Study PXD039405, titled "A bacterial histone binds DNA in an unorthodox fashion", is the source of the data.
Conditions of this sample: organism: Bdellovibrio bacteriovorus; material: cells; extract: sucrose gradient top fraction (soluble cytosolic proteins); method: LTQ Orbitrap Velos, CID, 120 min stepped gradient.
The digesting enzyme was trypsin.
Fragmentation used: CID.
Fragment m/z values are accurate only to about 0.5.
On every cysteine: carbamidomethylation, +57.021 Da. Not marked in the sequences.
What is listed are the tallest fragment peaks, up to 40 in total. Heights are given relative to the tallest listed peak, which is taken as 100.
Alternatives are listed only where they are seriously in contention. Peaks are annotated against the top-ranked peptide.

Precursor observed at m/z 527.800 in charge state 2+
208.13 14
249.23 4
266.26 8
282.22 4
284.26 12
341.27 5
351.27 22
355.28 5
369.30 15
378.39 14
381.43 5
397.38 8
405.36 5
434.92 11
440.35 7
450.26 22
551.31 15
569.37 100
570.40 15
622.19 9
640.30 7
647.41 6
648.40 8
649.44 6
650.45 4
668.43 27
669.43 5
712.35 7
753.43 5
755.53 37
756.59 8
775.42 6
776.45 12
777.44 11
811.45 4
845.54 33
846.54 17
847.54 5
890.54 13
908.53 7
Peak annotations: y2 +HK 284.26, y3 +I 397.38, y5 +TA 569.37, y6 +V 668.43, y7 +S 755.53, y7^2 378.39, y8^2 +L 434.92, y2-18 266.26, y4-18 450.26, y5-18 551.31, b3-18 282.22, b7-18 640.30, b8-18 753.43, b9-18 890.54, b4-18 or y7-18^2 369.30, y5+i 570.40, y6+i 669.43, y7+i 756.59
Candidate: EGLSVTAIHK
Estimated confidence: very strong
Runners-up: nothing close
Modified residues: none; Monoisotopic mass: 1053.5819 Da; Backbone bonds with an ion: 6 of 9; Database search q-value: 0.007; Protein: Aminotransferase class V domain-containing protein (Bd3055, Q6MIU3); Residues: 284-293; Taxon: Bdellovibrio bacteriovorus; Precursor neutral mass: 1053.585 Da; Order not shown by the fragments: E1-G2, T6-A7, H9-K10